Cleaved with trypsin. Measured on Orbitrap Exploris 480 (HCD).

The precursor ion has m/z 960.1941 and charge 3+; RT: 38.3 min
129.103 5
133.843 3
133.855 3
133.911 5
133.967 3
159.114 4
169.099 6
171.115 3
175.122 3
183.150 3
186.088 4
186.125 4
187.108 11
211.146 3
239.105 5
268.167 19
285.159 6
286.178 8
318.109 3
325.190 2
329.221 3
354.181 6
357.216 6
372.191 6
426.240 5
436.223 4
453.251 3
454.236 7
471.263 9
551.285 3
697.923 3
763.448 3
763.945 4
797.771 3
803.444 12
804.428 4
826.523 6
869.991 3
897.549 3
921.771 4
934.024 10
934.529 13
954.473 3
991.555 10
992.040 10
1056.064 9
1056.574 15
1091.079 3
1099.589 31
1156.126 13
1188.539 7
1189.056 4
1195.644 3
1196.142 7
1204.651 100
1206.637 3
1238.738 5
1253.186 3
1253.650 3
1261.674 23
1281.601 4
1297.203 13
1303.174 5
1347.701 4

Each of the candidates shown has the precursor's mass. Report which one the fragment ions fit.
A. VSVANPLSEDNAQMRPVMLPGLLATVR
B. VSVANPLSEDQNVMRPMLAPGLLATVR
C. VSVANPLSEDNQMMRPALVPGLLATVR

It is B, VSVANPLSEDQNVMRPMLAPGLLATVR.

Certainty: good, 90%
Assignments: y22(2+) = 1204.65; y20(2+) = 1099.59; y23(2+) = 1261.67; b3-H2O = 268.17; y19(2+)+i = 1056.57; y24(2+) = 1297.20; y17(2+)+i = 934.53; y21(2+) = 1156.13; b2 = 187.11; y18(2+) = 991.56; y17(2+) = 934.02; y19(2+) = 1056.06; b5 = 471.26; b3 = 286.18; y22-NH3(2+) = 1196.14; b5-NH3 = 454.24; b2-H2O = 169.10; b4 = 357.22; y8 = 826.52; int SVAN = 372.19; int VAN = 285.16; b25(2+) = 1303.17; y12 = 1238.74; a2 = 159.11; y14(2+)+i = 763.95; int AN = 186.09; y20-NH3(2+) = 1091.08; y1 = 175.12; a4 = 329.22; b5-H2O = 453.25; y14(2+) = 763.45; int PL-CO = 183.15; y16(2+) = 869.99; y9 = 897.55; y13(2+) = 697.92; y22-H2O(2+) = 1195.64; int VA = 171.12; b6-NH3 = 551.29; int PL = 211.15; int NPL = 325.19